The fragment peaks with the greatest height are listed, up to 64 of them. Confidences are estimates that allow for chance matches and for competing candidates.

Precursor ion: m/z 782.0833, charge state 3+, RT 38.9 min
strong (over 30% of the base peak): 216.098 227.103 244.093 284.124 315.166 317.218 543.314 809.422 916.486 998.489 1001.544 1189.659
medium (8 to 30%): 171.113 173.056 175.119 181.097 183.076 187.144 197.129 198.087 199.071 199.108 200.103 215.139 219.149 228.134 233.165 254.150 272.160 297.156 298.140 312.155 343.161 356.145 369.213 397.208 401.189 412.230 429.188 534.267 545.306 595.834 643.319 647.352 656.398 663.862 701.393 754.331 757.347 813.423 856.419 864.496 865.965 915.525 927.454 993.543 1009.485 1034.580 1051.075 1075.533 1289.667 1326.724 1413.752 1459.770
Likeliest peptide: GN(deam)AVGLTLGFSHPVEHALPEGIK [very strong, 98%]
PTMs: deamidation on N2
Monoisotopic mass: 2343.2223 Da
Precursor error: +2.5 ppm
Matched intensity: 63%
Cleavages seen: 14 of 22
Measured neutral mass: 2343.228 Da
Order not fixed by the main ion series: G1-N2, G5-L6, G9-F10, P13-V14, H16-A17, P19-E20, G21-K23
Fragment annotation: 171.113 internal AV, 173.056 b2, 187.144 internal LT-CO, 197.129 internal PV, 199.108 internal PE-CO, 215.139 internal LT, 216.098 a3, 227.103 internal PE, 228.134 internal AVG, 244.093 b3, 272.160 y5^2, 284.124 internal PEG, 315.166 a4, 317.218 y3, 343.161 b4, 397.208 internal LPEG, 429.188 internal GFSH, 534.267 internal PVEHA, 543.314 y5, 647.352 internal PVEHAL, 656.398 y6, 663.862 y12^2, 809.422 y15^2, 864.496 y8, 865.965 y16^2, 916.486 y17^2, 993.543 y9, 1001.544 y19^2, 1051.075 y20^2, 1189.659 y11, 1326.724 y12, 1413.752 y13

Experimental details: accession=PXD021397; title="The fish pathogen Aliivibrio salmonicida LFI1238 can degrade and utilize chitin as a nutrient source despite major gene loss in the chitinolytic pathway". Origin (species): Aliivibrio salmonicida LFI1238. Sample conditions: strain: LFI1238; medium: minimal medium with 1% beta-chitin as sole carbon source; time: mid-exponential phase. The peptides result from digestion with trypsin. Recorded with HCD fragmentation (instrument: Q Exactive).